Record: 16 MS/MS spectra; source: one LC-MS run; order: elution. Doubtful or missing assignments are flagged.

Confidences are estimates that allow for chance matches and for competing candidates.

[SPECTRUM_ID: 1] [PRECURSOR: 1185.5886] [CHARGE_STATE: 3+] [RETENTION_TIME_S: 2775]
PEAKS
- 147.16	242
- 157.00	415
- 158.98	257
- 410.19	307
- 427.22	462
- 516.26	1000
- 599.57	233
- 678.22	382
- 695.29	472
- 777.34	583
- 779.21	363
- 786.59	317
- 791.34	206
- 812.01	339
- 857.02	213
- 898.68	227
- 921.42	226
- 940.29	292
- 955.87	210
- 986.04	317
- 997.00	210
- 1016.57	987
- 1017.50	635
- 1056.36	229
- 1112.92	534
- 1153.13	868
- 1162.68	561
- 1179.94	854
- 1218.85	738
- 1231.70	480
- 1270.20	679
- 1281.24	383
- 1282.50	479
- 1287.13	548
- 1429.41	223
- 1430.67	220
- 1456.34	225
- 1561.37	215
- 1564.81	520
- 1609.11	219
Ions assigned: {"y(1) +K": 147.16, "y(5)": 516.26, "y(10)": 1016.57, "y(12) +TN": 1231.70, "y(15)++ +LIV": 779.21, "y(25)++": 1281.24, "y(27)+++ +SN": 921.42, "y(28)++ +P": 1430.67, "b(4)": 427.22, "b(7) +PGN": 695.29, "b(18)++": 898.68, "b(19)++ +N": 955.87, "b(21)++ +SL": 1056.36, "b(22)++ +I": 1112.92, "b(4)-NH3": 410.19, "b(23)-H2O++": 1153.13, "y(10) iso1": 1017.50}
Assignment: TPNNPGNPSNPGPPKTPENSLIVTNPSSTQPNSAK selected as M+1
Match probability: 65%
Lower-ranked matches: TPNNPGNPSN[Deamidated]PGPPKTPENSLIVTNPSSTQPNSAK 15%; TPNNPGNPSNPGPPKTPEN[Deamidated]SLIVTNPSSTQPNSAK 5%
Organism: Mus musculus

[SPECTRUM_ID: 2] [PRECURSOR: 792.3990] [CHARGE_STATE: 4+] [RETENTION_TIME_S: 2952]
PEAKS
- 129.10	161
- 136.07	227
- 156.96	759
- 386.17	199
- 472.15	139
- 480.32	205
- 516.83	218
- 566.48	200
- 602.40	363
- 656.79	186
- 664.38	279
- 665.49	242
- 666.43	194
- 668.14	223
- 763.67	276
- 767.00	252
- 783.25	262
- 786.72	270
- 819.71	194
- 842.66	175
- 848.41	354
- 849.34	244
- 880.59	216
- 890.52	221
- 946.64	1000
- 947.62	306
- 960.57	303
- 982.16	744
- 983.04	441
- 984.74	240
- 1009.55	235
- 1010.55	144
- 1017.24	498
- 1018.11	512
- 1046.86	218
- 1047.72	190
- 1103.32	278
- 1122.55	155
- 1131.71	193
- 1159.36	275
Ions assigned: {"y(4)": 386.17, "y(6) +SE": 602.40, "y(10)": 960.57, "y(20)++": 946.64, "y(21)++ +A": 982.16, "y(22)++ +A": 1017.24, "y(25)++ +PSV": 1159.36, "b(2)++ +LR": 136.07, "b(4) +PL": 480.32, "b(6) +PS": 664.38, "b(8) +PS": 848.41, "b(10)++ +PS": 516.83, "b(11)++ +V": 566.48, "b(22)++": 1046.86, "b(23)++ +L": 1103.32, "y(1)-H2O": 156.96, "b(24)-H2O++": 1122.55, "b(11) or b(24)++": 1131.71, "b(8) iso1": 849.34}
Assignment: LRPLPSPSPSVAAGCSESRGAALGATESEGPGR selected as M+2
Match probability: 90%
Molecular formula: C131H218N42O47S
Organism: Mus musculus

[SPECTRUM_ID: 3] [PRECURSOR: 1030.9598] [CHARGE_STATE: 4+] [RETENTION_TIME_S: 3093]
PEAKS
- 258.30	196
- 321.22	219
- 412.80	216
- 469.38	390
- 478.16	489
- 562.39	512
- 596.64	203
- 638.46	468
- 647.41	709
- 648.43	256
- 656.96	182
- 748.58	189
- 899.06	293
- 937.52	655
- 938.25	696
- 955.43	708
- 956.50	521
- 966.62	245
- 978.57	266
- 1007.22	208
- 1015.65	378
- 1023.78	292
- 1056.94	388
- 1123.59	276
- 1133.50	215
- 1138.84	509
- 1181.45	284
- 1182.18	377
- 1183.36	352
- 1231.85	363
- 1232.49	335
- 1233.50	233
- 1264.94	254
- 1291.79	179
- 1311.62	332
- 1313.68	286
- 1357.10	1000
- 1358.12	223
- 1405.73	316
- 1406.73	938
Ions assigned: {"y(4)++": 258.30, "y(18)++": 1015.65, "y(22)++": 1181.45, "y(23)++ +T": 1232.49, "y(24)++ +Y": 1313.68, "y(25)++ +S": 1357.10, "y(26)++ +P": 1405.73, "b(9)": 955.43, "b(9)++": 478.16, "b(11) +PA": 1123.59, "b(11)++": 562.39, "b(13) +ST": 1311.62, "b(15)++ +PS": 748.58, "y(18)-H3PO4++": 966.62, "y(26)+++ or b(9)-H2O": 937.52, "y(29)+++ or y(30)-H3PO4+++": 1023.78, "b(9) iso1": 956.50}
Assignment: SRGEHSSTLPASTPSYTSGTSPTSLSSLEEDSDSS[Phospho]PSRR
Match probability: 20%
Lower-ranked matches: SRGEHSSTLPASTPSYTSGTSPTSLS[Phospho]SLEEDSDSSPSRR 15%; SRGEHSSTLPASTPSYTSGTSPTSLSS[Phospho]LEEDSDSSPSRR 10%; SRGEHSSTLPASTPSYTSGTSPTSLSSLEEDS[Phospho]DSSPSRR 10%

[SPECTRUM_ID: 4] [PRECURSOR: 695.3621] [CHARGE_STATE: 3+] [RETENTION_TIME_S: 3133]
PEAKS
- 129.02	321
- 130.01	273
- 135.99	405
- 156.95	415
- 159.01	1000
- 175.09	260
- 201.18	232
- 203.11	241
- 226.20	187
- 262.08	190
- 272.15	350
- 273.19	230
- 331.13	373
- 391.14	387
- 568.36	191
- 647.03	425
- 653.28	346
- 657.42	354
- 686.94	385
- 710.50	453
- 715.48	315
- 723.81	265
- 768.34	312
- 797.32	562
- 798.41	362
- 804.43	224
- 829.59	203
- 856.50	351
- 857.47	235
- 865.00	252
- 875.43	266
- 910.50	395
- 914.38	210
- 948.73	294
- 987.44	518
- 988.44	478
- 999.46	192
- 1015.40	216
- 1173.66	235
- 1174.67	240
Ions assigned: {"y(3) +PSK": 331.13, "y(7)": 653.28, "y(8) +G": 710.50, "y(9) +S": 797.32, "y(10) +I": 910.50, "y(16)++": 829.59, "b(8)": 856.50, "b(9) +M": 987.44, "b(10) +W": 1173.66, "y(1)-H2O": 129.02, "b(7)-NH3": 768.34, "Imm-W": 159.01, "y(9) iso1": 798.41, "b(8) iso1": 857.47}
Assignment: VIRGEETAMWISGPGPAPSK selected as M+1
Match probability: 99%
Molecular formula: C92H147N25O28S

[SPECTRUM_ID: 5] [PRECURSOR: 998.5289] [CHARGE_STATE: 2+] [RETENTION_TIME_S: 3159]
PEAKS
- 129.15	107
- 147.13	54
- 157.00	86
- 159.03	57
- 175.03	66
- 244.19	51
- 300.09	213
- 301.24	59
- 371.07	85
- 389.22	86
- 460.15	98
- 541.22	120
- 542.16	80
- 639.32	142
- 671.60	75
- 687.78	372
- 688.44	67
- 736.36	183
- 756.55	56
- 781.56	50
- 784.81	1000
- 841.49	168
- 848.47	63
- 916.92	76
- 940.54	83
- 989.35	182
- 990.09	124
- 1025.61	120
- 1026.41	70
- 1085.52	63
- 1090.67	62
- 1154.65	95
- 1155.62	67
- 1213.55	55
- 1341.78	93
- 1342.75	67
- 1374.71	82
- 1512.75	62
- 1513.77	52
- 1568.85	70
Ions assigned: {"y(1) +K": 147.13, "y(3) +NQ": 389.22, "y(4) +A": 460.15, "y(6) +QV": 687.78, "y(8) +PG": 841.49, "y(10) +DE": 1085.52, "y(11) +Q": 1213.55, "y(12) +K": 1341.78, "y(12)++": 671.60, "y(14)++ +GL": 756.55, "y(16)++ +LA": 848.47, "y(18)++ +AL": 940.54, "b(3) +DAL": 300.09, "b(6) +LAG": 541.22, "b(10)": 1025.61, "b(11) +E": 1154.65, "y(1)-H2O": 129.15, "y(3)-H2O": 371.07, "a(2)": 159.03, "parent-H2O++": 989.35, "b(11) iso1": 1155.62, "y(12) iso1": 1342.75}
Assignment: DALLAGLKQDEPGQVANQK selected as M+1
Match probability: 99%
Molecular formula: C85H143N25O30
Organism: Mus musculus

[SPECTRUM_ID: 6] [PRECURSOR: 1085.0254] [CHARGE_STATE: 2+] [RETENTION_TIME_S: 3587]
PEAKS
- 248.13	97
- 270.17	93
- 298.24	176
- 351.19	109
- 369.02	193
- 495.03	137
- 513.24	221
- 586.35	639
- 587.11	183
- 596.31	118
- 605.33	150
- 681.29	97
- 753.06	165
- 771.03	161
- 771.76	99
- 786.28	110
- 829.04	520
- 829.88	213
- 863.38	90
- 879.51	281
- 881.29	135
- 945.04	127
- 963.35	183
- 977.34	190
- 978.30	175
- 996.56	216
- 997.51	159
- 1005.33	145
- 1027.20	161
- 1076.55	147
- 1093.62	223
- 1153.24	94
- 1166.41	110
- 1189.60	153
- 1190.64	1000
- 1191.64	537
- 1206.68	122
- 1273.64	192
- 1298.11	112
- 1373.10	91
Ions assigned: {"y(2) +TK": 248.13, "y(5) +PQL": 586.35, "y(9)": 996.56, "y(10) +P": 1093.62, "y(11) +P": 1190.64, "y(11)++": 596.31, "y(15)++": 829.04, "y(16)++ +T": 879.51, "b(6)": 513.24, "y(12)-H3PO4": 1273.64, "y(9) iso1": 997.51, "y(11) iso1": 1191.64}
Assignment: GASPVTPSTT[Phospho]PPPPTDPQLTK
Match probability: 60%
Lower-ranked matches: GASPVTPS[Phospho]TTPPPPTDPQLTK 20%; GASPVTPST[Phospho]TPPPPTDPQLTK 5%
Organism: Mus musculus

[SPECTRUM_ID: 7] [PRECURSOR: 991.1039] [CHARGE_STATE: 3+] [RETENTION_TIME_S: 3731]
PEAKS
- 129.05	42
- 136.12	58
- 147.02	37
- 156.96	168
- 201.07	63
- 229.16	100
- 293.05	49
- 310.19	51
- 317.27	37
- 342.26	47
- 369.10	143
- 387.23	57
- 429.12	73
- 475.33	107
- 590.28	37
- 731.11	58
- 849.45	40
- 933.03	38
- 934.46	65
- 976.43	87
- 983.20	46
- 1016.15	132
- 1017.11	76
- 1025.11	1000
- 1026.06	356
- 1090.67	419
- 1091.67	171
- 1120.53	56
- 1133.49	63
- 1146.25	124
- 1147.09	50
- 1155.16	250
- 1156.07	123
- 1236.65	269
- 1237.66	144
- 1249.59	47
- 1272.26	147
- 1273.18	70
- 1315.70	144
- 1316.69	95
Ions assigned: {"y(1) +K": 147.02, "y(3) +GI": 317.27, "y(5) +GT": 475.33, "y(6) +N[Deamidated]": 590.28, "y(11)": 1120.53, "y(12) +E": 1249.59, "y(17)++": 933.03, "y(19)++ +PS": 1025.11, "y(20)++ +M": 1090.67, "y(21)++ +E": 1155.16, "y(23)++ +AY": 1272.26, "y(24)++ +S": 1315.70, "b(2) +LD": 229.16, "b(3) +L": 342.26, "b(4) +S": 429.12, "y(1)-H2O": 129.05, "y(19)-H2O++": 1016.15, "y(21)-H2O++": 1146.25, "a(2)": 201.07, "y(9) or y(18)++": 976.43, "b(11) or y(22)++": 1236.65, "Imm-Y": 136.12}
Assignment: LDLSAYEMPSEDENQEGSEEKN[Deamidated]GTGIK
Match probability: 95%
Molecular formula: C122H191N31O53S
Organism: Mus musculus

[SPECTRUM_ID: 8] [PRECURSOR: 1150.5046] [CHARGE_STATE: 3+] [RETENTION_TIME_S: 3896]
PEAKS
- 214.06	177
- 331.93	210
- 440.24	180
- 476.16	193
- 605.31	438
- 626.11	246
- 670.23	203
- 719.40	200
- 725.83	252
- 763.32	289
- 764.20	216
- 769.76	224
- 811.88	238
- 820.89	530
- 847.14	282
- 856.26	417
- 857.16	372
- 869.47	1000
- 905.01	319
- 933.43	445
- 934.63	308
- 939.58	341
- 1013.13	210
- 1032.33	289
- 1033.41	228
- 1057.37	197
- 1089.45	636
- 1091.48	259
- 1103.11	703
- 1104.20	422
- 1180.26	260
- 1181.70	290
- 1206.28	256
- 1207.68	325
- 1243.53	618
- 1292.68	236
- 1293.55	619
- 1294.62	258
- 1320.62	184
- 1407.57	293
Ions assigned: {"y(4)": 476.16, "y(5) +E": 605.31, "y(8) +TQV": 933.43, "y(10) +SA": 1091.48, "y(11) +D": 1206.28, "y(12) +S": 1293.55, "y(16)++": 869.47, "b(2) +RG": 214.06, "b(4) +PE": 440.24, "b(6) +GE": 626.11, "b(10)": 1032.33, "b(11) +G": 1089.45, "b(13) +PG": 1243.53, "b(16)++ +PQG": 763.32, "b(17)++ +D": 820.89, "b(18)++ +A": 856.26, "b(20)-H2O++": 939.58, "b(21)-H2O++": 1013.13, "y(17)++ or b(19)++": 905.01, "b(10) iso1": 1033.41, "y(12) iso1": 1294.62}
Assignment: RGPEGEGSM[Oxidation]DGPGPQGDAPSFLSDSATQVEAEEK selected as M+1
Match probability: 85%
Molecular formula: C141H218N40O59S
Organism: Mus musculus

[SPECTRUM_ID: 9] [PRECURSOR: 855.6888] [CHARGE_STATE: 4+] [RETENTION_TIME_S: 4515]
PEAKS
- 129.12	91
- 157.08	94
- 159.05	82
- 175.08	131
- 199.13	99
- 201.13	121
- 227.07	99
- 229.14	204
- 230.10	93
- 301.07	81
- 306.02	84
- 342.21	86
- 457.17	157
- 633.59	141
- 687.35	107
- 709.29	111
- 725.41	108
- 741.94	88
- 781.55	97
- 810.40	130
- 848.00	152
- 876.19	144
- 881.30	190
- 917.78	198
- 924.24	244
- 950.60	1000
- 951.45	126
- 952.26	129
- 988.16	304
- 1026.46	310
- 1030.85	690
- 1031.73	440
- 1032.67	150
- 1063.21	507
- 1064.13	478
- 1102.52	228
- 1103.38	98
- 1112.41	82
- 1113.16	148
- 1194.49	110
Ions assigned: {"y(1) +R": 175.08, "y(18)++": 1063.21, "y(18)+++": 709.29, "y(19)++ +V": 1112.41, "y(23)+++": 917.78, "y(25)+++ +LP": 988.16, "y(26)+++ +D": 1026.46, "y(28)+++ +DL": 1102.52, "b(2) +LD": 229.14, "b(3) +L": 342.21, "b(4) +D": 457.17, "b(10)": 1194.49, "y(1)-H2O": 157.08, "a(2)": 201.13}
Assignment: LDLDLPVQHYVPEFPEKEYEGEKVSVTTR selected as M+2
Match probability: 90%
Molecular formula: C155H237N37O50
Organism: Mus musculus

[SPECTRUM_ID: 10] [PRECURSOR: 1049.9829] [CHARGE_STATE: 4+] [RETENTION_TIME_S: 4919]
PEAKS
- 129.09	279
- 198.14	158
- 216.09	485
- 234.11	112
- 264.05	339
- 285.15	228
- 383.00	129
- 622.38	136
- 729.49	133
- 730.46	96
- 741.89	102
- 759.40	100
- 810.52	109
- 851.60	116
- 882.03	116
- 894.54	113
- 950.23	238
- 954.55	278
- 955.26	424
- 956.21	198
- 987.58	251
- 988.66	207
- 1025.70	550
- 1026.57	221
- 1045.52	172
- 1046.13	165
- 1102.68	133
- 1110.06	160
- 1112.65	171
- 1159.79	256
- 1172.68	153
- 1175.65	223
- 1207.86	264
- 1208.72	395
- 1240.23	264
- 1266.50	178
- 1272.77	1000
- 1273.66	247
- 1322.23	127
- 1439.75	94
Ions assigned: {"y(2) +SK": 234.11, "y(5) +FQI": 622.38, "y(6) +H": 759.40, "y(8) +DL": 987.58, "y(10) +TS": 1175.65, "y(12) +TY": 1439.75, "y(19)+++": 741.89, "y(31)+++": 1207.86, "y(32)+++ +P": 1240.23, "b(2) +SK": 216.09, "b(3) +S[Phospho]": 383.00, "b(19)++": 1102.68, "b(21)++ +LV": 1208.72, "y(1)-H2O": 129.09, "b(2)-H2O": 198.14, "b(3)-H3PO4": 285.15, "b(20)-H3PO4++": 1110.06, "b(21)-H3PO4++": 1159.79, "b(23)++ or b(34)+++": 1322.23, "parent-H3PO4++++": 1025.70, "parent-H2O++++": 1045.52}
Assignment: SKS[Phospho]PPPPEEEAKDEEEDQTLVNLDTYTSDLHFQISK
Match probability: 80%
Lower-ranked matches: S[Phospho]KSPPPPEEEAKDEEEDQTLVNLDTYTSDLHFQISK 5%
Organism: Mus musculus

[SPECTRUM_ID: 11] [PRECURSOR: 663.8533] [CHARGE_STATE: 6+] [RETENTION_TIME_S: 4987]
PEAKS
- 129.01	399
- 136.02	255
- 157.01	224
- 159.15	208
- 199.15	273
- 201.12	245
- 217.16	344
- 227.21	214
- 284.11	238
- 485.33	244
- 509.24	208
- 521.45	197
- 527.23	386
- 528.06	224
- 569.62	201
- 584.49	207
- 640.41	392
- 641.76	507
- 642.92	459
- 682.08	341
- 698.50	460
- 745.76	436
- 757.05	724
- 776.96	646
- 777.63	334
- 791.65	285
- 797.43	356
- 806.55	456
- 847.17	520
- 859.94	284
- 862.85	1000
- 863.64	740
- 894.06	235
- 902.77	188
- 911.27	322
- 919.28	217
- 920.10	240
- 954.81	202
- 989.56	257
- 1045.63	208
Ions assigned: {"y(10)": 1045.63, "y(13)++ +GFI": 682.08, "y(16)++ +TTQ": 847.17, "y(17)++ +Q": 911.27, "b(5)": 527.23, "b(6) +L": 640.41, "b(11)++": 584.49, "b(12)++ +D": 641.76, "b(13)++ +I": 698.50, "b(16)++ +ITD": 862.85, "b(18)++ +IA": 954.81, "b(5)-H2O": 509.24, "a(1) or y(1)-H2O": 129.01}
Assignment: RGPESLPVGHHDIITDIATFQTTQGFIVTASRDGIVK selected as M+1
Match probability: 85%
Molecular formula: C176H282N50O55
Organism: Mus musculus

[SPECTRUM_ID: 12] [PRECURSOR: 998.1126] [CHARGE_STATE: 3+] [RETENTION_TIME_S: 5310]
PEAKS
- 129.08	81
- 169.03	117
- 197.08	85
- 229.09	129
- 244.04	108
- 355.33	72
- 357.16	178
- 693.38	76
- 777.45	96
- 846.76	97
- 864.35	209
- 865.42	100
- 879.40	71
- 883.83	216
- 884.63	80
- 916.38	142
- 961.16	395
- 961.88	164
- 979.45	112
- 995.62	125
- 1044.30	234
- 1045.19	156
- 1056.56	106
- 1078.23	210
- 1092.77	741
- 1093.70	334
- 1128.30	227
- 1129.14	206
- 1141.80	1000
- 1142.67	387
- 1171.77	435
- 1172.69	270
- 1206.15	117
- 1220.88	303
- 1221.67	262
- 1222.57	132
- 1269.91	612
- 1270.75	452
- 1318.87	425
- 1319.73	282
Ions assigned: {"y(7)": 864.35, "y(8) +D": 979.45, "y(16)++": 961.16, "y(19)++ +PPS[Phospho]": 1141.80, "y(23)++": 1318.87, "y(23)+++": 879.40, "b(2) +LD": 229.09, "b(3) +Q": 357.16, "y(17)-H3PO4++": 995.62, "y(20)-H3PO4++": 1128.30, "y(21)-H3PO4++": 1171.77, "b(7)-H2O": 693.38, "b(14)++ or y(6)": 777.45, "y(17)++ or y(18)-H3PO4++": 1044.30, "y(18)++ or y(19)-H3PO4++": 1092.77, "y(7) iso1": 865.42}
Assignment: LDQPVSAPPS[Phospho]PRDISMEIDSPENMMR
Match probability: 90%
Lower-ranked matches: LDQPVSAPPSPRDIS[Phospho]MEIDSPENMMR 5%
Molecular formula: C121H199N34O46PS3
Organism: Mus musculus

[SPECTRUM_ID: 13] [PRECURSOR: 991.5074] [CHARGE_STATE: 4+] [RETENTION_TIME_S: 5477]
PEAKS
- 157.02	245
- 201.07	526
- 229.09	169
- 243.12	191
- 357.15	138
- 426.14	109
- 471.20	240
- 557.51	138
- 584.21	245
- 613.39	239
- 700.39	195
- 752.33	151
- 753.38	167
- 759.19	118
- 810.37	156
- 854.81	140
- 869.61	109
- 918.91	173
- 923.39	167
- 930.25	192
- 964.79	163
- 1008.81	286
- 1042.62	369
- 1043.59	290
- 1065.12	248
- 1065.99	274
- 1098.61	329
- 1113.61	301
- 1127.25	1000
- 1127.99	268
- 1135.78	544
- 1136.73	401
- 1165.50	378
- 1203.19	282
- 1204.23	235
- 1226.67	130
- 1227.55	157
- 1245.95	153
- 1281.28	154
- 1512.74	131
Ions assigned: {"y(5)": 613.39, "y(6) +S": 700.39, "y(10)": 1042.62, "y(11) +A": 1113.61, "y(11)++": 557.51, "y(12) +L": 1226.67, "y(18)++": 930.25, "y(22)++": 1135.78, "y(31)+++": 1065.12, "y(33)+++ +SV": 1127.25, "b(2) +DI": 229.09, "b(3) +Q": 357.15, "b(4) +N": 471.20, "b(5) +L": 584.21, "b(7)-H2O": 752.33, "b(7)-NH3": 753.38, "b(8)-NH3": 810.37, "b(9)-NH3": 923.39, "a(2)": 201.07, "y(10) iso1": 1043.59}
Assignment: DIQNLSVGLPRAEEGLPANESFLNGNLAGATLSPMHTK selected as M+1
Match probability: 70%
Lower-ranked matches: DIQNLSVGLPRAEEGLPANESFLN[Deamidated]GNLAGATLSPMHTK 10%
Organism: Mus musculus

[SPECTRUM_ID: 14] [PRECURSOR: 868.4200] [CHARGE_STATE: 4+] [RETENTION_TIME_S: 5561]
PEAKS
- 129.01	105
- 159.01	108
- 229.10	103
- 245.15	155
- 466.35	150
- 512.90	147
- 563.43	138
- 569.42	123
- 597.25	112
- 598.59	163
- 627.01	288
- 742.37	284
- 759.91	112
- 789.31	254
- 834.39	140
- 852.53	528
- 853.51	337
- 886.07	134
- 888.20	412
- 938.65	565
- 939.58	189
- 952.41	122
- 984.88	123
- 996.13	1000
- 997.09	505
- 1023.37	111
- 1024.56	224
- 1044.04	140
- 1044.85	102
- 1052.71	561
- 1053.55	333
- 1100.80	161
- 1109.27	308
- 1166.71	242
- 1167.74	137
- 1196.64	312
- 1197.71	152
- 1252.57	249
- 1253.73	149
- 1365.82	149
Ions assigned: {"y(4)": 597.25, "y(12)++": 759.91, "y(14)++ +GQ": 852.53, "y(15)++ +A": 888.20, "y(16)++ +T": 938.65, "y(17)++ +D": 996.13, "y(18)++ +L": 1052.71, "y(19)++ +I": 1109.27, "y(20)++ +D": 1166.71, "b(6)": 742.37, "b(9) +PAN": 1024.56, "b(9)++": 512.90, "b(10)++ +L": 569.42, "b(11) +D": 1252.57, "b(11)++": 627.01, "b(12) +I": 1365.82, "b(11) iso1": 1253.73}
Assignment: IRIDDEPANLDILDTAGQAEFTAMRDQYMR selected as M+2
Match probability: 90%
Molecular formula: C147H234N42O51S2
Organism: Mus musculus

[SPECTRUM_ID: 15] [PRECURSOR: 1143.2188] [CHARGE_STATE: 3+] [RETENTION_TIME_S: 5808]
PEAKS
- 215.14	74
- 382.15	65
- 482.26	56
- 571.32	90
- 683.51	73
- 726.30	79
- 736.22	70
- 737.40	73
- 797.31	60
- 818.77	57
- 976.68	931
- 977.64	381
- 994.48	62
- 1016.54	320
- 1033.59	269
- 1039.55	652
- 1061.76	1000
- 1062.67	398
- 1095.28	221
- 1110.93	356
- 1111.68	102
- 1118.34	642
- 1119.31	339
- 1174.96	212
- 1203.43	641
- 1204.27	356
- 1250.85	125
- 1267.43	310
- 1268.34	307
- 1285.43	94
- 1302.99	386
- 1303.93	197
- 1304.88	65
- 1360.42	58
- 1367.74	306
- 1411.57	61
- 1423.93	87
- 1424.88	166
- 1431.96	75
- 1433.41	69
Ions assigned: {"y(15)++": 818.77, "y(18)++ +PSM": 976.68, "y(20)++ +GL": 1061.76, "y(21)++ +L": 1118.34, "y(22)++ +L": 1174.96, "y(23)++ +G": 1203.43, "y(24)++ +Q": 1267.43, "y(25)++ +A": 1302.99, "y(27)++ +EE": 1431.96, "y(29)+++ +PS": 1016.54, "b(2) +TL": 215.14, "b(3) +S[Phospho]": 382.15, "b(28)+++": 994.48, "b(7)-H3PO4": 726.30, "b(8)-H3PO4": 797.31, "parent-H3PO4+++": 1110.93}
Assignment: TLS[Phospho]PSEEAQGLLGLPSMAAEVEAPRDHLAAMR
Match probability: 80%
Lower-ranked matches: TLSPS[Phospho]EEAQGLLGLPSMAAEVEAPRDHLAAMR 5%
Organism: Mus musculus

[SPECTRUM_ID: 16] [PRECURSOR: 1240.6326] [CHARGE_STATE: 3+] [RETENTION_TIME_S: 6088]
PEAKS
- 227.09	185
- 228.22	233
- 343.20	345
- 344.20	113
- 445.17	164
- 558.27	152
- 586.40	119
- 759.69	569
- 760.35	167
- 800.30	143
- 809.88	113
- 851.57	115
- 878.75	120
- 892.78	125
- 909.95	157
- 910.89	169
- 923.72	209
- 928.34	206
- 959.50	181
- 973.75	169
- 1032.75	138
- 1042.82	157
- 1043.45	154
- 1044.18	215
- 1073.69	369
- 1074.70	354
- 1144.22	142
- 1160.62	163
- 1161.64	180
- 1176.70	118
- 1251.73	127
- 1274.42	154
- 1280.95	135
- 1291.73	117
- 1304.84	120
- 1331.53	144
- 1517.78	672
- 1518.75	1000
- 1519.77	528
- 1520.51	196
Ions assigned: {"y(5)": 586.40, "y(10)": 1073.69, "y(11) +S": 1160.62, "y(12) +M": 1291.73, "y(14) +PE": 1517.78, "y(14)++": 759.69, "b(3) +VQD": 343.20, "b(8)": 928.34, "b(16)++": 923.72, "y(9)-NH3": 959.50, "b(2) or y(2)-H2O": 228.22, "b(19)-H2O++ or b(19)-NH3++": 1043.45}
Assignment: VQDINDNEPKFLDGPYVASVPEMSPVGAYVLQVK selected as M+1
Match probability: 85%
Molecular formula: C168H260N40O53S
Organism: Mus musculus

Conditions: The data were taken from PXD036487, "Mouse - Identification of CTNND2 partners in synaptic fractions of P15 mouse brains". Origin (species): Mus musculus. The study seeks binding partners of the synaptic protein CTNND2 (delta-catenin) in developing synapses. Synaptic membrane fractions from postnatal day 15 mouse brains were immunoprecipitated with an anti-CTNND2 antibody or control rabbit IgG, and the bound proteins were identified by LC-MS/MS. Experimental condition: strain: Swiss; material: brain synaptic membrane fraction; time: postnatal day 15. The enzyme used for digestion was trypsin. The measurements used Orbitrap Fusion as the mass spectrometer and HCD for fragmentation. The fragment scans are low resolution (about ±0.5 m/z).